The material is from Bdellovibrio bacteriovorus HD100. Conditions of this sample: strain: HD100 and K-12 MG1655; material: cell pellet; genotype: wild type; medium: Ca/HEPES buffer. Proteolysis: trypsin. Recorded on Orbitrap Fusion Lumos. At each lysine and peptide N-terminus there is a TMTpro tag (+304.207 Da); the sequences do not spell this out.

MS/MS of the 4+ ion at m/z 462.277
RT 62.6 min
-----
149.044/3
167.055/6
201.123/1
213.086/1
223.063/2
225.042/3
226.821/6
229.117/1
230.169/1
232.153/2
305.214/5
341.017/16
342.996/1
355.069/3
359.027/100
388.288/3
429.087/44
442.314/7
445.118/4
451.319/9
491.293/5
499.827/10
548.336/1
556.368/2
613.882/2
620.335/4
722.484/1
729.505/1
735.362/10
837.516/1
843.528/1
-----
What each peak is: y(1) at 451.319; y(2)++ at 442.314; y(3)++ at 499.827; y(4)++ at 556.368; y(5)++ at 613.882; b(1) at 491.293; b(2) at 620.335; b(3) at 735.362; whole tag at 305.214
Rank 1: WEDLDKK
Conf.: high
Mods: only the fixed ones
Monoisotopic mass: 1845.0818 Da
Matched intensity: 21%
Species: Bdellovibrio bacteriovorus
Neutral mass: 1845.079 Da
Stretches of unproven order: none